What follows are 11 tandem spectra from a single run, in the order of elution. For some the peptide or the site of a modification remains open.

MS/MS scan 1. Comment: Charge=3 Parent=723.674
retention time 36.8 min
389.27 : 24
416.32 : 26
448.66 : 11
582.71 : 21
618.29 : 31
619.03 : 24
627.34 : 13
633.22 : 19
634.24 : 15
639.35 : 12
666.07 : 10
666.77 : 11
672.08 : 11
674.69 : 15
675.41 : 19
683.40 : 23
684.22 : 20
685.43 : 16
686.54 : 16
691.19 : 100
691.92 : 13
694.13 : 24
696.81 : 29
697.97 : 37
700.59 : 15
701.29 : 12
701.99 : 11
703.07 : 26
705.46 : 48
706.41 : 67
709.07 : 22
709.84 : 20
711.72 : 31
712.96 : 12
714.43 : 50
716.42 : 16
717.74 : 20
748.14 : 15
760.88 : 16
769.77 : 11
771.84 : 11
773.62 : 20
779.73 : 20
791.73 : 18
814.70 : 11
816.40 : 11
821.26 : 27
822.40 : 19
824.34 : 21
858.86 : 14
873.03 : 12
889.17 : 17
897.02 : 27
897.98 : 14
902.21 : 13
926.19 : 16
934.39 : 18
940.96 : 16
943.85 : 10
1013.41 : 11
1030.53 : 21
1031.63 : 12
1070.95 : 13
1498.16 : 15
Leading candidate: (+229.16)-VRYEGSY(+79.97)ALTSEEAER (0.40) or none of these (0.60)
Measured neutral mass: 2168.000 Da
Ions assigned:
b8(2+)	618.29
y12(2+)	696.81
y7	821.26
b4(2+)	389.27
b7(2+)	582.71
prec-H2O(3+)	717.74
y5	633.22
y8	934.39
b10-H2O(2+)	716.42
b9(2+)	674.69
b5-H2O	816.40

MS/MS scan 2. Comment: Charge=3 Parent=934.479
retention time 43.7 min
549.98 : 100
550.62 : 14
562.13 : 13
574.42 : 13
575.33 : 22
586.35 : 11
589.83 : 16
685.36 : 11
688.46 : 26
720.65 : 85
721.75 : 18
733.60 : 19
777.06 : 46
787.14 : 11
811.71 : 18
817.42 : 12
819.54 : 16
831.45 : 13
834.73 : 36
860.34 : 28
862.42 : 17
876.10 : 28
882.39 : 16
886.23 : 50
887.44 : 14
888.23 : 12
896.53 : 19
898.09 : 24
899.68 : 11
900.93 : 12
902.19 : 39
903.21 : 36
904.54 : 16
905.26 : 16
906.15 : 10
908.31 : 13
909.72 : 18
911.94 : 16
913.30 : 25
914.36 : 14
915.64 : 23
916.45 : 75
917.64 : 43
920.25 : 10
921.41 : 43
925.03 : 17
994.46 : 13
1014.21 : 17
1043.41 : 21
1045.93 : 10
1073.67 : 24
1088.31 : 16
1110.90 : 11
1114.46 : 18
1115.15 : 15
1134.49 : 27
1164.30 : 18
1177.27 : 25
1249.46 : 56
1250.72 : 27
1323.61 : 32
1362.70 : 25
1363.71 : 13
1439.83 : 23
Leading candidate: (+229.16)-ETDIEDSDDIPEDTTYK(+229.16)K(+229.16) (0.99)
Protein's organism: Homo sapiens
Measured neutral mass: 2800.415 Da
Ions assigned:
y5(2+)	549.98
y8(2+)	720.65
b9	1249.46
y9(2+)	777.06
y10(2+)	834.73
b8	1134.49
b4	688.46
b10	1362.70
y8	1439.83
b3	575.33
y3	896.53
y2	733.60
y15(2+)	1114.46
b10 iso1	1363.71
b5	817.42

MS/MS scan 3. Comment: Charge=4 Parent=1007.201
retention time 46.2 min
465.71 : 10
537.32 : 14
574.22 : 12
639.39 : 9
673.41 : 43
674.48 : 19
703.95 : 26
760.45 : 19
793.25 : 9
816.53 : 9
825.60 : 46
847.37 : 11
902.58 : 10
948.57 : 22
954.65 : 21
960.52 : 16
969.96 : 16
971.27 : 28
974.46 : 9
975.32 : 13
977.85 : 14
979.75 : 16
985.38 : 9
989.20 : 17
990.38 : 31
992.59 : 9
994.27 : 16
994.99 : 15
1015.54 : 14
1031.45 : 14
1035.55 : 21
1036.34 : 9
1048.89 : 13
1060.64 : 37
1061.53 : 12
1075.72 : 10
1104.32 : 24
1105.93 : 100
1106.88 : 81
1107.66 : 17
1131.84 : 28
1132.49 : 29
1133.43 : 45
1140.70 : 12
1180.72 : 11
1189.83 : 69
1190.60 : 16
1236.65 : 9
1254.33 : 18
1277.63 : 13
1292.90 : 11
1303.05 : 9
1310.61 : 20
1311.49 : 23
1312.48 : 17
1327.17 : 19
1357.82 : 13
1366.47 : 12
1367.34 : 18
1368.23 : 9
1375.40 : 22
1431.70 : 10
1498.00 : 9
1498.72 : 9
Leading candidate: (+229.16)-SQEVSSTSNQENENGSGSEEVC(+57.02)Y(+79.97)TVINHIPHQR (0.80) or (+229.16)-SQEVSSTSNQENENGSGSEEVC(+57.02)YT(+79.97)VINHIPHQR (0.05)
Protein's organism: Homo sapiens
Measured neutral mass: 4024.775 Da
Ions assigned for the first candidate:
b13(2+)	825.60
b4	673.41
y19(2+) or b9-NH3	1132.49
b7	948.57
y23(2+)	1375.40
b8	1035.55
b16(2+)	954.65
y22(2+)	1310.61
b4 iso1	674.48
b5	760.45
y4	537.32
y16(2+)	1031.45
b10	1277.63
b3	574.22
b6	847.37
y20(3+)	793.25

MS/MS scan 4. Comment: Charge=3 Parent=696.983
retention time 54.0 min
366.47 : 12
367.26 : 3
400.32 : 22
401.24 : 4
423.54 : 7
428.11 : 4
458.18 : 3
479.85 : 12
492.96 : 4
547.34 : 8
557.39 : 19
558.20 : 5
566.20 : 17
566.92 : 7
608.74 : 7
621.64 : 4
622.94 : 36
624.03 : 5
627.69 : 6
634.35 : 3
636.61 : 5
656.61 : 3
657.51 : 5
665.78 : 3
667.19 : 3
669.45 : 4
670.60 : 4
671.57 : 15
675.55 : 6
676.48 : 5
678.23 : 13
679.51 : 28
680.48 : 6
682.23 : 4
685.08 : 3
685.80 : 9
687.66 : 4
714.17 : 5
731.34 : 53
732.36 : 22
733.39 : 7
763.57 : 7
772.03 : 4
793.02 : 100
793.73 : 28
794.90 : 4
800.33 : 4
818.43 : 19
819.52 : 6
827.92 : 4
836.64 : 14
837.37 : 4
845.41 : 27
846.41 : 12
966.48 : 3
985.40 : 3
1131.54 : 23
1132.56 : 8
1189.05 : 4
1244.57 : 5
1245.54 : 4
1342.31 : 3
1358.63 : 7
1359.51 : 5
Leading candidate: (+229.16)-MY(+79.97)VDPSEINPSM(+15.99)PQR (0.99)
Protein's organism: Homo sapiens
Measured neutral mass: 2087.927 Da
Ions assigned:
y6	731.34
b8(2+)	622.94
y7	845.41
b7	1131.54
y3	400.32
y6 iso1	732.36
b7-H2O(2+)	557.39
b4	818.43
b7(2+)	566.20
b12-H2O(2+)	836.64
y6(2+)	366.47
y7 iso1	846.41
y8(2+)	479.85
b7 iso1	1132.56
y4	547.34
b9	1358.63
b4 iso1	819.52
y11(2+)	636.61
b8	1244.57
b9 iso1	1359.51
y3 iso1	401.24
b8 iso1	1245.54
b11(2+)	772.03
y5	634.35

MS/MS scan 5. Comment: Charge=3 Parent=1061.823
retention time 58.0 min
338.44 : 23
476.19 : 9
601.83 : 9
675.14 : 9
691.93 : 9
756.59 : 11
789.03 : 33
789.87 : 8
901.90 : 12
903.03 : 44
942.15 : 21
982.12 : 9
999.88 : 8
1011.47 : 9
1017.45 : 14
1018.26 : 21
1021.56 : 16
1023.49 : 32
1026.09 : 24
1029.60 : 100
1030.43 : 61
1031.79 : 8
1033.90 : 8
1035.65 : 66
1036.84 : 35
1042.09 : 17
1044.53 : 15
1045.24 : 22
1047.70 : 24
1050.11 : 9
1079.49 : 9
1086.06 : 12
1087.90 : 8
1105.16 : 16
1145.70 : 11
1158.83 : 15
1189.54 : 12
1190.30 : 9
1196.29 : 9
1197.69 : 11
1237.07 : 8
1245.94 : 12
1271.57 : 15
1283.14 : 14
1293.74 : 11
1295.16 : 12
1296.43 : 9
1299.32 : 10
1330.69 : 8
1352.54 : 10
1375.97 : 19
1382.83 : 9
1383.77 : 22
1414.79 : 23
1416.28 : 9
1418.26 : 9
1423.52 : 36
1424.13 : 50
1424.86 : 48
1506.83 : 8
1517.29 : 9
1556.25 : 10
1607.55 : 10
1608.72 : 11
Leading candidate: (+229.16)-AELSYRGPVSGTEPEPVYS(+79.97)MEAADYR (0.60) or (+229.16)-AELSYRGPVSGTEPEPVY(+79.97)SMEAADYR (0.25)
Protein's organism: Homo sapiens
Measured neutral mass: 3182.447 Da
Ions assigned for the first candidate:
prec-H3PO4(3+)	1029.60
b24(2+)	1424.13
b13(2+)	789.03
b24-H2O(2+)	1414.79
b15(2+)	901.90
b21(2+)	1295.16
y13 iso1	1608.72
y13	1607.55
y21(2+)	1196.29
b9(2+)	601.83
b17(2+)	999.88
b22(2+)	1330.69

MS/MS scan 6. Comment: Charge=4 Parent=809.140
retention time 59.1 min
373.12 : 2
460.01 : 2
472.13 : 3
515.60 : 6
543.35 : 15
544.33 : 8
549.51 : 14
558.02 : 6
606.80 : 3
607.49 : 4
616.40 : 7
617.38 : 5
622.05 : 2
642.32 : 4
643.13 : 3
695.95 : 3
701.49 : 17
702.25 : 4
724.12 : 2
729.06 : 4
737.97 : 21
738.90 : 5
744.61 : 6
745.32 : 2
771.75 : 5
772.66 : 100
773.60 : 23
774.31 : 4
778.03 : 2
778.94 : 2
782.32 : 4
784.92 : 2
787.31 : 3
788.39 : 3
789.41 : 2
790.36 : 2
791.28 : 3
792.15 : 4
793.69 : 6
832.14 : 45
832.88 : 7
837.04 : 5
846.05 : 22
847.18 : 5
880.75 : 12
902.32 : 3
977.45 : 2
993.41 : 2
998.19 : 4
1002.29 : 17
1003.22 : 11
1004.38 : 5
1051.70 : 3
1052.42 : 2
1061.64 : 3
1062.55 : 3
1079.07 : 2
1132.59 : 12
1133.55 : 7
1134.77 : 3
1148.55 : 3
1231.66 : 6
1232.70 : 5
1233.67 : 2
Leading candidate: (+229.16)-EALPM(+15.99)DTEVY(+79.97)ESPYADPEEIRPK(+229.16) (0.90)
Protein's organism: Homo sapiens
Measured neutral mass: 3232.531 Da
Ions assigned:
y11(2+)	772.66
b12(2+)	846.05
b10(2+)	737.97
y14(2+)	1002.29
y15(3+)	701.49
b3	543.35
y7(2+)	549.51
y13(2+)	880.75
b8	1132.59
b8 iso1	1133.55
b9	1231.66
b9 iso1	1232.70
y15(2+)	1051.70
b5	787.31

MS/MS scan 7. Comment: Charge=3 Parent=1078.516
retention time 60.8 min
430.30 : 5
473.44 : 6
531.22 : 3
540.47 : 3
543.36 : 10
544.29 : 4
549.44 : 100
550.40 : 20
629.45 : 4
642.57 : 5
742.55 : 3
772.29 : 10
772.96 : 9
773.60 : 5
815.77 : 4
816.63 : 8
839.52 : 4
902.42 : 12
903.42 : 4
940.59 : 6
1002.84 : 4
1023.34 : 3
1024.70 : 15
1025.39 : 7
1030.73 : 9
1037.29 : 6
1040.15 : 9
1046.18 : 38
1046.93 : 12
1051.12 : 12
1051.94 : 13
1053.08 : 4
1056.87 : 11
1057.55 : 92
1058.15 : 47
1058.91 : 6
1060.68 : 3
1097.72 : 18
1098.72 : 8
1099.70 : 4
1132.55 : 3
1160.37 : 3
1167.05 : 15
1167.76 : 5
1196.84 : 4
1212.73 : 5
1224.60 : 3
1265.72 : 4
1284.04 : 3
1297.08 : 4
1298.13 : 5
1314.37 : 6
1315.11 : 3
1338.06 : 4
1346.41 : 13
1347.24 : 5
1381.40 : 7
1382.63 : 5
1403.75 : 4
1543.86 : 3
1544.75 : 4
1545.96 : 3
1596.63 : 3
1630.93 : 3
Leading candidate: (+229.16)-EALPM(+15.99)DTEVY(+79.97)ESPYADPEEIRPK(+229.16) (0.95)
Protein's organism: Homo sapiens
Measured neutral mass: 3232.526 Da
Ions assigned:
y7(2+)	549.44
y7	1097.72
y17(2+)	1167.05
y15(2+)	1051.94
y20(2+)	1346.41
b6	902.42
y11(2+) or y17-H2O(3+)	772.29
b3	543.36
y7 iso1	1098.72
b21(2+)	1381.40
y2	473.44
y9(2+)	642.57
y8	1212.73
b2	430.30
b6 iso1	903.42
b3 iso1	544.29
y3	629.45
y9-H2O	1265.72
y12	1630.93
y4	742.55
b8	1132.55
y11	1543.86

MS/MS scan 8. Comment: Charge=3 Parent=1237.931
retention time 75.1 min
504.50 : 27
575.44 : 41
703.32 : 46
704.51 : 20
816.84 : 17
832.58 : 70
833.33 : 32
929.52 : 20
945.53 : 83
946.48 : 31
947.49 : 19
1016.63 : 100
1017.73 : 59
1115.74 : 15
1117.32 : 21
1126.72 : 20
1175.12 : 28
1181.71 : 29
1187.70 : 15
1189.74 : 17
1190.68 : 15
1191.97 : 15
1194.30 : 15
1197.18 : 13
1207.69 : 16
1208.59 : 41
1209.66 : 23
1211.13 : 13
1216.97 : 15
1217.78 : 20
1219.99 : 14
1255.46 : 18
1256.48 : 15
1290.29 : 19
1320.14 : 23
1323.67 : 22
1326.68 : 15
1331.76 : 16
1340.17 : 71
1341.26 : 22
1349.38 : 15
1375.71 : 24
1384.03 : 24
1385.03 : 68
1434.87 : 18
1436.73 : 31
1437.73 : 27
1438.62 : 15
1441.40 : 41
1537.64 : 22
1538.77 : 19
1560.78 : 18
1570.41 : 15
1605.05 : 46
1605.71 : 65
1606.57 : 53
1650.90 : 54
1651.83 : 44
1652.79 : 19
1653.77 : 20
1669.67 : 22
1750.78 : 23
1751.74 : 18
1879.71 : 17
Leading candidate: (+229.16)-GSNSGM(+15.99)DSNIDLTIVEDEEEESVALEQAQK(+229.16) (0.90)
Protein's organism: Homo sapiens
Measured neutral mass: 3710.771 Da
Ions assigned:
y7	1016.63
y6	945.53
y5	832.58
y7 iso1	1017.73
b14	1650.90
b28(2+)	1605.05
y4	703.32
b14 iso1	1651.83
y3	575.44
b10	1208.59
b12	1436.73
y6 iso1	946.48
b12 iso1	1437.73
y2	504.50
b10 iso1	1209.66
b13	1537.64
y28(2+)	1669.67
b11	1323.67
b19(2+)	1126.72
y4 iso1	704.51
b22-H2O(2+)	1290.29
b13 iso1	1538.77
y10	1331.76
y8	1115.74

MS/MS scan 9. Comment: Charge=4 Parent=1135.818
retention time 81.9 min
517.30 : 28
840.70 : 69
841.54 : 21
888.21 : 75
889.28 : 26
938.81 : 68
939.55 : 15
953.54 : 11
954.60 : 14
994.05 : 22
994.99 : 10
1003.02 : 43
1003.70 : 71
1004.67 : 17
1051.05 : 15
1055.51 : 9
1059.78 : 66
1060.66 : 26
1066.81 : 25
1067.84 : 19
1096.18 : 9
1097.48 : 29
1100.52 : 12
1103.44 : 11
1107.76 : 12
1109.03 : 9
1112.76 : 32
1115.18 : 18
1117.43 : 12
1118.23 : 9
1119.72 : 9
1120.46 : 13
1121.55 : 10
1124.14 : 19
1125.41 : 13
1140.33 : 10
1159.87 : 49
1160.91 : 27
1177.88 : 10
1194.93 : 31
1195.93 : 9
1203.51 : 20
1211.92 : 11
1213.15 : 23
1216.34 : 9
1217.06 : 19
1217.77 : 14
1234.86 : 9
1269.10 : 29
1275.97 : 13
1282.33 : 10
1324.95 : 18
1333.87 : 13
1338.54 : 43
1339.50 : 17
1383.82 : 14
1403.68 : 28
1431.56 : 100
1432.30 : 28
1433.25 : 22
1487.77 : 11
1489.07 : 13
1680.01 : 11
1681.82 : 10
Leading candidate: (+229.16)-VSTPPELLQEDQLGEDELAELETPMEAAELDEQREK(+229.16) (0.90)
Protein's organism: Homo sapiens
Measured neutral mass: 4539.243 Da
Ions assigned:
y23(2+)	1431.56
y13(2+)	888.21
b6	840.70
y14(2+)	938.81
y16(2+)	1059.78
y18(2+)	1159.87
y21(2+)	1338.54
y15(2+)	1003.02
b9	1194.93
b21(2+)	1269.10
b3 or y6(2+)	517.30
b24(2+)	1432.30
b8	1066.81
b6 iso1	841.54
b20-H2O(2+)	1203.51
b8 iso1	1067.84
b23(2+)	1383.82
b25-H2O(2+)	1489.07
y8	1275.97
b13	1680.01
b18-H2O(2+)	1103.44
b7	953.54
y24(2+)	1487.77
b9-NH3	1177.88
y19(2+)	1216.34
b9 iso1	1195.93

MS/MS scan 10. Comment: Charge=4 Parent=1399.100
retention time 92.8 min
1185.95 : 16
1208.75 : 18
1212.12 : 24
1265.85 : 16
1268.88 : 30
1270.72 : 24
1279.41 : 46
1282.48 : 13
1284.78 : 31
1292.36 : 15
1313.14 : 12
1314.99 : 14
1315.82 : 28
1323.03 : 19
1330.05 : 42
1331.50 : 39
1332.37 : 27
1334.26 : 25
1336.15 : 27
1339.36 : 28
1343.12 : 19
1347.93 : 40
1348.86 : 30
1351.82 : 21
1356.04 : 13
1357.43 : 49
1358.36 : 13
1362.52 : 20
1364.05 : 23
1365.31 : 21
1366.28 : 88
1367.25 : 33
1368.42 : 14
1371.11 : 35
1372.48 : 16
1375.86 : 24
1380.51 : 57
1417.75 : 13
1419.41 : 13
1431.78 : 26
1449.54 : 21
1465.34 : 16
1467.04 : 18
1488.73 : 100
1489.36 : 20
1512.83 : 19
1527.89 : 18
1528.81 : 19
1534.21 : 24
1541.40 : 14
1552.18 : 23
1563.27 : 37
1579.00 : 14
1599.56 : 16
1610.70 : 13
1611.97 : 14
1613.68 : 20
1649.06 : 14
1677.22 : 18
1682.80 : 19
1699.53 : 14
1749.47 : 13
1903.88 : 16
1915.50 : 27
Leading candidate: none found
Measured neutral mass: 5592.371 Da

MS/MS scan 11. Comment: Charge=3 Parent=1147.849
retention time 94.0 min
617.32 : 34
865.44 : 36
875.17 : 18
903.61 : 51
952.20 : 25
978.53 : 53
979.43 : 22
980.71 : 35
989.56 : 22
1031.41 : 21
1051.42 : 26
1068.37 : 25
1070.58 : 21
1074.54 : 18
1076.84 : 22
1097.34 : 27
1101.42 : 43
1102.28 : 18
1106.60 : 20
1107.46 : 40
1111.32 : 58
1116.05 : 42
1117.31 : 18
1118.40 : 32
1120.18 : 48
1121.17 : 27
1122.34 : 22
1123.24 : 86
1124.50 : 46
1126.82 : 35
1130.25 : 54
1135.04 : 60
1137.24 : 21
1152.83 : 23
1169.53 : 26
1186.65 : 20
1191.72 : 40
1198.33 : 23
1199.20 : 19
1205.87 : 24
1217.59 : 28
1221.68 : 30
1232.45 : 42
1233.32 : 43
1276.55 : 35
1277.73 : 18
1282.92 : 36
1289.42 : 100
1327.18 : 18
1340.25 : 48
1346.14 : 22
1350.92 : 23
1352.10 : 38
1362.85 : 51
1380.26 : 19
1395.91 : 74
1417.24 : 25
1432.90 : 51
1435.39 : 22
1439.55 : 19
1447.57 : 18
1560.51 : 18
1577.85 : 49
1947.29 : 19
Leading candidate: (+229.16)-VY(+79.97)QTSPTDEDEEDEESSAAALFTSELLR (0.35) or (+229.16)-VYQTS(+79.97)PTDEDEEDEESSAAALFTSELLR (0.35) or (+229.16)-VYQT(+79.97)SPTDEDEEDEESSAAALFTSELLR (0.10) or none of these (0.20)
Protein's organism: Homo sapiens
Measured neutral mass: 3440.525 Da
Ions assigned for the first candidate:
b21(2+)	1289.42
y8	978.53
b22(2+)	1362.85
b26(2+)	1577.85
b20(2+)	1232.45
y11	1191.72
y7	865.44
y5	617.32
y21-H2O(2+)	1169.53
b7-H2O	1068.37
y8 iso1	979.43
y9-H2O	1031.41
b24-H2O(2+)	1447.57

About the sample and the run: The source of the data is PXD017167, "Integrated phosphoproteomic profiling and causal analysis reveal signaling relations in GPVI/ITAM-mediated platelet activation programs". Species of origin: Homo sapiens. Sample details: material: washed platelets; clinical group: healthy; extract: phosphotyrosine immunoaffinity enriched peptides. The peptides result from digestion with trypsin. Setup: Orbitrap Fusion ETD, CID. Fragments were measured at unit resolution, so match them within 0.5 m/z.